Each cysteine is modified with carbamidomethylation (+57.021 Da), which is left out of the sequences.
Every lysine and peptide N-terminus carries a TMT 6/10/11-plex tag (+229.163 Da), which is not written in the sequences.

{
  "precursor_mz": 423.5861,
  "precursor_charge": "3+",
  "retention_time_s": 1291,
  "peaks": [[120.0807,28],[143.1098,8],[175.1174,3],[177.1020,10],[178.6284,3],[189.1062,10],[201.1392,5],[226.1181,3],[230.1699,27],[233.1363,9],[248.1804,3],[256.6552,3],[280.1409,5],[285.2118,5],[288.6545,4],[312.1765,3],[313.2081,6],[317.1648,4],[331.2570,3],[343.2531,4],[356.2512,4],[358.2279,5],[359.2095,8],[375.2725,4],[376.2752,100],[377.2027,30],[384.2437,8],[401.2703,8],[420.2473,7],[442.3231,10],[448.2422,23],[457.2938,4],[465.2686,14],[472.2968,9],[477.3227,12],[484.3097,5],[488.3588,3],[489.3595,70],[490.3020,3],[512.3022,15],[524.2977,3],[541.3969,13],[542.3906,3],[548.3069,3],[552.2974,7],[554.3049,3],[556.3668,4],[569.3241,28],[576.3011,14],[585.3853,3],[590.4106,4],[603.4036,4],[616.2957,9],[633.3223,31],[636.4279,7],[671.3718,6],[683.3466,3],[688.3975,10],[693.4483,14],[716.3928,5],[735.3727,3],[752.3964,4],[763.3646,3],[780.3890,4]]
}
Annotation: y1+ = 376.2752, y2+ = 489.3595, b4+ = 633.3223, b1+ = 377.2027, b4-CH4SO+ = 569.3241, F immonium = 120.0807, intact tag = 230.1699, b2+ = 448.2422, b3-CH4SO+ = 512.3022, b3+ = 576.3011, y4+ = 693.4483, b4-NH3+ = 616.2957, b2-CH4SO+ = 384.2437, y3+ = 636.4279, a2+ = 420.2473, b5-CH4SO+ = 716.3928, a5+ = 752.3964, b5+ = 780.3890, a3+ = 548.3069, b5-NH3+ = 763.3646
Top hit: M[Oxidation]AQGFLK 99%
Modifications: oxidation on M1
Formula: C52[13C]8H99N11[15N]2O14S
Share of listed intensity explained: 64%
Cleavages seen: 6 of 6
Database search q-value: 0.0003
Residues the ladder does not order: none

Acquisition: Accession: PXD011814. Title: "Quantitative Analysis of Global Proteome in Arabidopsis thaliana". Sample from Arabidopsis thaliana. Recorded for this sample: material: seedling. The proteins were cleaved with trypsin. Spectra were recorded on Q Exactive using HCD fragmentation.